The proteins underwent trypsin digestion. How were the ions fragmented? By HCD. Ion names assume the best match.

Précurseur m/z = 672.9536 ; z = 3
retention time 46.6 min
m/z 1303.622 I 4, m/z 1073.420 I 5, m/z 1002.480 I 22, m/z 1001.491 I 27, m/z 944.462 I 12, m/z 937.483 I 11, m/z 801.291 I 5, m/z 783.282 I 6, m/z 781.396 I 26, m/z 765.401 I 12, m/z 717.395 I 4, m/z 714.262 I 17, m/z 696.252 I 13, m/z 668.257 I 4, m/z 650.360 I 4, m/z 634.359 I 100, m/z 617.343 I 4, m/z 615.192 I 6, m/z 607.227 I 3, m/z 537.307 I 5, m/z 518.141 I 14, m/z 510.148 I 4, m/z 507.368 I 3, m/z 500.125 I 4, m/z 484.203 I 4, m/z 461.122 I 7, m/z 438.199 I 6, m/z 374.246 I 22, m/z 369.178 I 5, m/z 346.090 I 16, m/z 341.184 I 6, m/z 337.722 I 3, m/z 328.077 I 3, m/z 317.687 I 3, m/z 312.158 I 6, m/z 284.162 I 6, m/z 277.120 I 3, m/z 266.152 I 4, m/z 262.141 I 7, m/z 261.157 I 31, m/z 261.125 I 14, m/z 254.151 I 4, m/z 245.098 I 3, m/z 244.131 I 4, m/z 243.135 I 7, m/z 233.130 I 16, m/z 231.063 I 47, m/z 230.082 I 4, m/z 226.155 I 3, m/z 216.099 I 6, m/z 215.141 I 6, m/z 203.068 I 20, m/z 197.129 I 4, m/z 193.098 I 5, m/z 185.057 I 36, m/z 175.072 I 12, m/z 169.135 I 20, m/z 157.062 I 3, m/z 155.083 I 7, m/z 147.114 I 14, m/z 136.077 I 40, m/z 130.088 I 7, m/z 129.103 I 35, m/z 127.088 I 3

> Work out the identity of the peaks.
y1 147.114, y2 261.157, y3 374.246, y4 537.307, y5 634.359, y5²⁺ 317.687, y6 781.396, y7 944.462, y8 1001.491, y11 1303.622, b2 231.063, b3 346.090, b4 461.122, b5 518.141, b6 615.192, b7 714.262, b8 801.291, b11 1073.420, y1-H2O 129.103, y1-NH3 130.088, y2-NH3 244.131, y5-NH3 617.343, y6-CH4SO 717.395, y8-CH4SO 937.483, b3-H2O 328.077, b5-H2O 500.125, b7-H2O 696.252, b8-H2O 783.282, a2 203.068, internal GP-CO 127.088, internal GP 155.083, internal SS-H2O 157.062, internal PV-CO 169.135, internal SS 175.072, internal PV 197.129, internal SQ 216.099, internal PY-CO 233.130, internal M[Oxidation]P 245.098, internal GPV 254.151, internal PY 261.125, internal PVS-H2O 266.152, internal PVS 284.162, internal GPVS 341.184, internal DGPV 369.178, imm(Y) 136.077

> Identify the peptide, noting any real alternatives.
DDDDGPVSSQGYM[Oxidation]PYLNK (near certain, 99%)